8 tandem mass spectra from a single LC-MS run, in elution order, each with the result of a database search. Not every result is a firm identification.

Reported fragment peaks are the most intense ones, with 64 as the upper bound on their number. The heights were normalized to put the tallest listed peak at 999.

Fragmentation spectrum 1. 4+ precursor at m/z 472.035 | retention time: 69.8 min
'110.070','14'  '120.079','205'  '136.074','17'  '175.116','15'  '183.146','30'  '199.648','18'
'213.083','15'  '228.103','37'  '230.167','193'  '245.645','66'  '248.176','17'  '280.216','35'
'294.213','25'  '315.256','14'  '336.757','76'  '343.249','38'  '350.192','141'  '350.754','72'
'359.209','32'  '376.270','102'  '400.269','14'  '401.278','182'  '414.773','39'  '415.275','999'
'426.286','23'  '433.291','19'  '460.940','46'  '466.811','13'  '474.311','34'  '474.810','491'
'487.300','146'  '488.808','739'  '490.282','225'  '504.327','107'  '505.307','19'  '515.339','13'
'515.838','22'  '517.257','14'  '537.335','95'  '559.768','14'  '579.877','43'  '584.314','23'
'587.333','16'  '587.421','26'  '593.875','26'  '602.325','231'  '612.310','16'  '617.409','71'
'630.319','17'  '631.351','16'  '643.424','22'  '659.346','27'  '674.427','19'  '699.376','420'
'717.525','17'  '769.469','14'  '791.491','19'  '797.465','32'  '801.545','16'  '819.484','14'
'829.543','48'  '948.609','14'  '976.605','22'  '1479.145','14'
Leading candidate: [TMT6plex]-K[TMT6plex]IEFPLPD[Dehydrated]EK[TMT6plex] (about even); or [TMT6plex]-K[TMT6plex]IEFPLPDE[Dehydrated]K[TMT6plex] (less likely)
The peaks do not settle the modification site.
Ion assignments for the first candidate:
415.275: b3 2+
488.808: b4 2+
699.376: y4
602.325: y3
120.079: F immonium
230.167: tag ion
487.300: y2-H2O
350.192: y4 2+
376.270: y1
537.335: b5 2+
350.754: b2 2+
829.543: b3
593.875: b6 2+
587.421: b1
294.213: b1 2+
584.314: y3-H2O
976.605: b4
505.307: y2
801.545: a3
948.609: a4

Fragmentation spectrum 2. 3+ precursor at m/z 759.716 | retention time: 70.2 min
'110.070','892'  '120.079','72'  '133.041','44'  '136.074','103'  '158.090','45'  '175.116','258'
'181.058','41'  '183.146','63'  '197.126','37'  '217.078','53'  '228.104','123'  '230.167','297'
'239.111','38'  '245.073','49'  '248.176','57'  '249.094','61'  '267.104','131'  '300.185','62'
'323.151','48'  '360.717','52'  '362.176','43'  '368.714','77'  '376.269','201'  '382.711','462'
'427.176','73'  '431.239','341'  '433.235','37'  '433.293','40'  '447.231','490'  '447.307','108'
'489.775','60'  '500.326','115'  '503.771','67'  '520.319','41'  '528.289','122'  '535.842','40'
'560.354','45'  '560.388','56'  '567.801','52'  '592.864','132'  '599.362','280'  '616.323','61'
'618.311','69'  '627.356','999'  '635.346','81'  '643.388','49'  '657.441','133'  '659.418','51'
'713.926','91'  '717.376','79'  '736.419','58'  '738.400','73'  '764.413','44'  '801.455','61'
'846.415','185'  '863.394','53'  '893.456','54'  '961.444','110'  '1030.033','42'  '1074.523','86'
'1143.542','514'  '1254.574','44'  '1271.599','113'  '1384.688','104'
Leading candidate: [TMT6plex]-SNPVHEIQS[Dehydrated]LDEVTNLDR (highly likely)
Ion assignments:
627.356: b4
110.070: H immonium
1143.542: y10
447.231: b6 2+
382.711: b5 2+
431.239: b2
230.167: tag ion
599.362: a4
175.116: y1
846.415: y7
267.104: HE internal
528.289: b3
1271.599: y11
961.444: y8
1384.688: y12
1074.523: y9
717.376: y6
427.176: S[Dehydrated]LDE internal
618.311: y5
503.771: b7 2+
249.094: HE-H2O internal
736.419: a5
893.456: b6
217.078: DE-CO internal
567.801: b8 2+
245.073: DE internal
158.090: y1-NH3
1254.574: y11-NH3
764.413: b5
239.111: HE-CO internal
197.126: PV internal

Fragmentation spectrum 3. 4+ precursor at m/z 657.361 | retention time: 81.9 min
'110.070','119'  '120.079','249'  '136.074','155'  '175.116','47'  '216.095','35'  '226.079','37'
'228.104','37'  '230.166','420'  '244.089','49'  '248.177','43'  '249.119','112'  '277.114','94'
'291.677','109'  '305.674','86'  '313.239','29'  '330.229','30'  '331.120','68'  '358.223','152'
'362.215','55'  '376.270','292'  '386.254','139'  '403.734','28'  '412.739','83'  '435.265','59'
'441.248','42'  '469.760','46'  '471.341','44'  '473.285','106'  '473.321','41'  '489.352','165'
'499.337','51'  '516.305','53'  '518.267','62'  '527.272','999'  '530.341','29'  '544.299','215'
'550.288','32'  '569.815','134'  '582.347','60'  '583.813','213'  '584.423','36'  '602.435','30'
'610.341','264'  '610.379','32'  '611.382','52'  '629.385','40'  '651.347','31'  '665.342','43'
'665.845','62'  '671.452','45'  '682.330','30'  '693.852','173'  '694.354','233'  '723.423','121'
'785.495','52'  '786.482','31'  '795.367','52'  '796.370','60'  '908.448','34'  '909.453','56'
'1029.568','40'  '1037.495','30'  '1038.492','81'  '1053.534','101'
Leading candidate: [TMT6plex]-VGSHITGGDIYGIVNENS[Dehydrated]LIK[TMT6plex] (highly likely)
Ion assignments:
527.272: b9 2+
230.166: tag ion
376.270: y1
610.341: b4
694.354: b12 2+ iso1
583.813: b10 2+
693.852: b12 2+
489.352: y2
136.074: Y immonium
386.254: b2
723.423: b5
110.070: H immonium
473.285: b3
1053.534: b9
305.674: b4 2+
412.739: b6 2+
331.120: TGGD internal
665.845: b11 2+ iso1
518.267: b9-H2O 2+
582.347: a4
362.215: b5 2+
785.495: y5
244.089: NE internal
469.760: b8 2+
671.452: y4
471.341: y2-H2O
665.342: b11 2+
441.248: b7 2+
226.079: NE-H2O internal
584.423: y3-H2O
216.095: TGG internal
602.435: y3
403.734: b6-H2O 2+

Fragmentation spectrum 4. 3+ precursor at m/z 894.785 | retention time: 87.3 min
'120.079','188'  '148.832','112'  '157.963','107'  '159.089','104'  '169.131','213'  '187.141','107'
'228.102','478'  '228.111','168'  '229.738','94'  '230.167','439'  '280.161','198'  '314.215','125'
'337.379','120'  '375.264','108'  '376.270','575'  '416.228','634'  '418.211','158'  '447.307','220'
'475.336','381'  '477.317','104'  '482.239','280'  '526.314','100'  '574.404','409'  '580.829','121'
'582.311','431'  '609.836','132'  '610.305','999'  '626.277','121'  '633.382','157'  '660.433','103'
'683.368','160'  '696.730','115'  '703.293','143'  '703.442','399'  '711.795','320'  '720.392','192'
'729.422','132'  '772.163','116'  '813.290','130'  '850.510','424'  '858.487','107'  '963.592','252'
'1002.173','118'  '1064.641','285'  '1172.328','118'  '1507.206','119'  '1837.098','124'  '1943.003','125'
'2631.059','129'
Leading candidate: [TMT6plex]-AN[Deamidated]GHPQQN[Deamidated]GDGDPVTLFEVVK[TMT6plex] (highly likely)
Ion assignments:
610.305: b4
416.228: b2
376.270: y1
230.167: tag ion
582.311: a4
850.510: y5
574.404: y3
703.442: y4
475.336: y2
711.795: b12 2+
1064.641: y7
482.239: b7 2+
963.592: y6
120.079: F immonium
418.211: b6 2+

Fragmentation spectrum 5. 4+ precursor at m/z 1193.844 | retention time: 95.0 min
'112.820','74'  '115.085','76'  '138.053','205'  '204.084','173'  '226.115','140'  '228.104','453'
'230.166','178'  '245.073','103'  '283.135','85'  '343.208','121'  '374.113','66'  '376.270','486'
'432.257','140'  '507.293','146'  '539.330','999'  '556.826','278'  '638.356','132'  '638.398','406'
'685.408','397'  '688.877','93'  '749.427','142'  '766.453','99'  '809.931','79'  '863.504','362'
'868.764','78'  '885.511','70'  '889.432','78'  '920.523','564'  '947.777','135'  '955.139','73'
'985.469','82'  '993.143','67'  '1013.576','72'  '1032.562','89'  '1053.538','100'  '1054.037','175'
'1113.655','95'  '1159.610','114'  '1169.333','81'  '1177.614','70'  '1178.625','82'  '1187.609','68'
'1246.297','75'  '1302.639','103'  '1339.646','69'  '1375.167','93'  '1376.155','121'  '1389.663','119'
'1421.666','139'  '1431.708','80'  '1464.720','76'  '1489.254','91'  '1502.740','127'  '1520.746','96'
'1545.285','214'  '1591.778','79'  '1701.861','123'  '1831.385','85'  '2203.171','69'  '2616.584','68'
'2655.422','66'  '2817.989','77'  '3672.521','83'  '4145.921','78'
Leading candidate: [TMT6plex]-RIADISQVYTQNAEMRPLGC[Carbamidomethyl]C[Carbamidomethyl]M[Oxidation]ILIGIDEEQGPQVYK[TMT6plex] as its M+2 isotope (more likely than not); or [TMT6plex]-RIADISQVYTQNAEM[Oxidation]RPLGC[Carbamidomethyl]C[Carbamidomethyl]MILIGIDEEQGPQVYK[TMT6plex] as its M+2 isotope (less likely)
The peaks do not settle the modification site.
Ion assignments for the first candidate:
539.330: y2
920.523: y6
376.270: y1
638.398: y3
685.408: b4
863.504: y5
556.826: b8 2+
230.166: tag ion
1054.037: b16 2+ iso1
507.293: b7 2+
749.427: y4-NH3
432.257: y5 2+
226.115: PQ internal
638.356: b9 2+
343.208: b4 2+
1159.610: y8-H2O
245.073: DE internal
1053.538: b16 2+
766.453: y4
688.877: b10 2+
283.135: QGP internal
1178.625: y8 iso1
809.931: b12 2+
1591.778: y12
1013.576: b7
1177.614: y8
374.113: DEE internal

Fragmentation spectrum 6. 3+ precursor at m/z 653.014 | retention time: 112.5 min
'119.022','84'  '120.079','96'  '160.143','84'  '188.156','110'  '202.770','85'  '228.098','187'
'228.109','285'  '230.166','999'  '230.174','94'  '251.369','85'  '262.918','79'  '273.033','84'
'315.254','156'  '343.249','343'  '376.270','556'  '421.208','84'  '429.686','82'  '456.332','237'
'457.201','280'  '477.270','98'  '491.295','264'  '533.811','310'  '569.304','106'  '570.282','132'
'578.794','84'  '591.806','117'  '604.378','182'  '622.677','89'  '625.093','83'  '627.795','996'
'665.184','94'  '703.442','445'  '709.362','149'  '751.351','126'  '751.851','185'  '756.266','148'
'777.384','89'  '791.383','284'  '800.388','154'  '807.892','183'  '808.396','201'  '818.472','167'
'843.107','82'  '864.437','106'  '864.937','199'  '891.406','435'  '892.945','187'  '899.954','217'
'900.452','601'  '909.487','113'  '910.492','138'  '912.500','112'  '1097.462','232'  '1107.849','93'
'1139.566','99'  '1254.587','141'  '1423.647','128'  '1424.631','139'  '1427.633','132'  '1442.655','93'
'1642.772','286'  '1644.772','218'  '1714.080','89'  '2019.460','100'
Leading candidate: none found

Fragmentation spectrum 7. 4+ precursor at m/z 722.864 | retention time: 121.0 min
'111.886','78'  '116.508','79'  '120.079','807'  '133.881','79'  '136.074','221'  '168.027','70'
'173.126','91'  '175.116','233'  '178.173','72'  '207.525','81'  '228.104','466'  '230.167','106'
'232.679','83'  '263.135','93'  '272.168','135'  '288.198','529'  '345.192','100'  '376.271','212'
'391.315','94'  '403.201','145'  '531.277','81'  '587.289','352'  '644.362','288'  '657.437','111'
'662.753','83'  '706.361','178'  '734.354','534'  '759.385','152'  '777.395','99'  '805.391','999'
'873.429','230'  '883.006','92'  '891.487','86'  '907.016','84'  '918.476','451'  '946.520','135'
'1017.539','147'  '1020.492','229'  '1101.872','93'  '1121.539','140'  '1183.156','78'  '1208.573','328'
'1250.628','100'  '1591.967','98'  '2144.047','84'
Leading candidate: [TMT6plex]-N[Deamidated]GQGFALVYSITAQSTFNDLQDLR (almost certain)
Ion assignments:
805.391: b6
120.079: F immonium
734.354: b5
288.198: y2
918.476: b7
587.289: b4
1208.573: y10
644.362: y5
175.116: y1
873.429: y7
1020.492: y8
136.074: Y immonium
706.361: a5
759.385: y6
1017.539: b8
1121.539: y9
230.167: tag ion
345.192: b1
777.395: a6
263.135: VY internal
531.277: y4

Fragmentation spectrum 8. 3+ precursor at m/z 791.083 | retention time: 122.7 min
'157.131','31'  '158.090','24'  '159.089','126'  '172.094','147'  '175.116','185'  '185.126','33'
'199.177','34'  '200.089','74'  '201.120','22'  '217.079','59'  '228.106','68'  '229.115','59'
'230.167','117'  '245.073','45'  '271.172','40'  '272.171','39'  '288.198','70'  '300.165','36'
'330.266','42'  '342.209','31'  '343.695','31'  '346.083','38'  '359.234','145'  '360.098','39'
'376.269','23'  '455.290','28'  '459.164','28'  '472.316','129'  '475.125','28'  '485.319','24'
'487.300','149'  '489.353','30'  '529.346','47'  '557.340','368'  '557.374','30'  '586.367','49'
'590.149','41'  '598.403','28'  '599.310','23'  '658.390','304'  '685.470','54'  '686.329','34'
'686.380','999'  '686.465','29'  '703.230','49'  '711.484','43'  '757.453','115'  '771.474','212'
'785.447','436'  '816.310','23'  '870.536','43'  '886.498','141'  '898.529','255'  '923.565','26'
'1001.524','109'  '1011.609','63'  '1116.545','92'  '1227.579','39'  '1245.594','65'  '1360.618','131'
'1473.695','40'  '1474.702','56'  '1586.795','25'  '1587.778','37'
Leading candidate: [TMT6plex]-VK[Succinyl]EVLLDEDDDLWIALR (highly likely)
Ion assignments:
686.380: b3
785.447: b4
557.340: b2
658.390: a3
898.529: b5
771.474: y6
175.116: y1
359.234: y3
886.498: y7
1360.618: y11
472.316: y4
159.089: W immonium
230.167: tag ion
757.453: a4
1001.524: y8
1116.545: y9
288.198: y2
1245.594: y10
1011.609: b6
229.115: EV internal
217.079: DE-CO internal
1474.702: y12 iso1
529.346: a2
245.073: DE internal
870.536: a5
271.172: y2-NH3
1473.695: y12
1227.579: y10-H2O
360.098: DED internal
272.171: LW-CO internal
346.083: DDD internal
300.165: LW internal
185.126: IA internal
343.695: b3 2+
342.209: y3-NH3
157.131: IA-CO internal
459.164: DDDL internal
475.125: DEDD internal
455.290: y4-NH3
158.090: y1-NH3
201.120: EV-CO internal

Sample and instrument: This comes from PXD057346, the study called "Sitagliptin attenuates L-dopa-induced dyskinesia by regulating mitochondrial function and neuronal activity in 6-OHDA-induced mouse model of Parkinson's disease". The biological material was derived from Mus musculus. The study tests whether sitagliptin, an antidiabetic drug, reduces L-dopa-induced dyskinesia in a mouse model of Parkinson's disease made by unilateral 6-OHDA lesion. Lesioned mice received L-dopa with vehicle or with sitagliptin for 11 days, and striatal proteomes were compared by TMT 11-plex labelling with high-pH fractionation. The peptides result from digestion with trypsin. Fragmentation: HCD; instrument: Orbitrap Exploris 240.